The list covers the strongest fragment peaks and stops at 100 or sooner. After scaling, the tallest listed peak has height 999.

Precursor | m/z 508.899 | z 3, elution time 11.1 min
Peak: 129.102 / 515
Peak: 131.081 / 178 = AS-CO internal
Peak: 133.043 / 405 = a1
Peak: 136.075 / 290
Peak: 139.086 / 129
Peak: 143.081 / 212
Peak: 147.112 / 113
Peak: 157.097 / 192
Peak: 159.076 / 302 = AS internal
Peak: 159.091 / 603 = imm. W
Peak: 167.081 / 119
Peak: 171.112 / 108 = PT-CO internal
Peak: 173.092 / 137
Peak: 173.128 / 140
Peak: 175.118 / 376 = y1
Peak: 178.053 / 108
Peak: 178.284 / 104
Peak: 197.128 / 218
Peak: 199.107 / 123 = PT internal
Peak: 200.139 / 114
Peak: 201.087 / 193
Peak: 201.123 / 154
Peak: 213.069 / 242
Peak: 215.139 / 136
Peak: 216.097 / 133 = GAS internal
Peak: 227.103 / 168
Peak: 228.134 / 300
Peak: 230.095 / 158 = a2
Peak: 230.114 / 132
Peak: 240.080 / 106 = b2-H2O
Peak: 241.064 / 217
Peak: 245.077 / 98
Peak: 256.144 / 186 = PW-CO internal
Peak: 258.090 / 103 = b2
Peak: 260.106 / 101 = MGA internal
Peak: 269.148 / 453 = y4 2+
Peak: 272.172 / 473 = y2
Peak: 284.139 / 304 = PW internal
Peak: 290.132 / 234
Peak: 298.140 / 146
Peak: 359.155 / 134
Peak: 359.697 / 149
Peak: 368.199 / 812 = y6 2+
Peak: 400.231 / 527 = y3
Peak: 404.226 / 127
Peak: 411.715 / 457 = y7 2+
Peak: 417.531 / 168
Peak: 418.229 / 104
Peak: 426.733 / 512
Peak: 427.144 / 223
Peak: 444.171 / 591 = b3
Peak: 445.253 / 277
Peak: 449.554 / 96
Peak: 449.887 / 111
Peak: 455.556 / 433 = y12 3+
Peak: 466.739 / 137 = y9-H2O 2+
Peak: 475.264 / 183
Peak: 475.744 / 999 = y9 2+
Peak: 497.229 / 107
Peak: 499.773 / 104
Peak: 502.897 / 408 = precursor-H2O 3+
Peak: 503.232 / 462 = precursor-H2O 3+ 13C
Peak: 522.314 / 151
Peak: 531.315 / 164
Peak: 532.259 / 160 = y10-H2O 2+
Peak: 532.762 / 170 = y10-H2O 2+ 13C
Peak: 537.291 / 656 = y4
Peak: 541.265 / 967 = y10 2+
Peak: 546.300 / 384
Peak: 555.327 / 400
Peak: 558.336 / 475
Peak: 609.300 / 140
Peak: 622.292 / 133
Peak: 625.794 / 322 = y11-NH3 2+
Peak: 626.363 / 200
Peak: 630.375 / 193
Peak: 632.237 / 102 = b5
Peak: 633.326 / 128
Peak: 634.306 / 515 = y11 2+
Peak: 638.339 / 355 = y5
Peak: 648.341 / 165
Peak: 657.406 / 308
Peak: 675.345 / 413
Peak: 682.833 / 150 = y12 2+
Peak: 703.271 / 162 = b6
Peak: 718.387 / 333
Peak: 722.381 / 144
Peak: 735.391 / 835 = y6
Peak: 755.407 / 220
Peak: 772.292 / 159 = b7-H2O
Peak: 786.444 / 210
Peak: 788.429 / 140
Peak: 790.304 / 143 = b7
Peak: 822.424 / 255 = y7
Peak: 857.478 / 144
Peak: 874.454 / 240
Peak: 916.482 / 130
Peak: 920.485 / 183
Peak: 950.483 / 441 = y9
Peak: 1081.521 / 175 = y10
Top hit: C(cam)PWMGASPTHQPR
ID confidence: 99%
Other contenders: none
Modified residues: carbamidomethylation on C1 | Calculated mass: 1523.6762 Da | Backbone bonds with an ion: 12 of 12 | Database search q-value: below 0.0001 | Taxon: Mus musculus | Measured neutral mass: 1523.675 Da

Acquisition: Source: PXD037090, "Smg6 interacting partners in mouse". The sample material stems from Mus musculus. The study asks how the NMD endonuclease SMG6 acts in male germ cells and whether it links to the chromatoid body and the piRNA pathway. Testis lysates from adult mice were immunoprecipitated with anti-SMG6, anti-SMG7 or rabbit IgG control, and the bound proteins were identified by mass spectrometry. Recorded for this sample: material: chromatoid body from testis; genotype: control (Smg6 floxed, Ngn3-Cre negative); extract: DDX4 immunoprecipitation (chromatoid body isolation). The digestion used trypsin. MS2 spectra: HCD, acquired on LTQ Orbitrap Elite.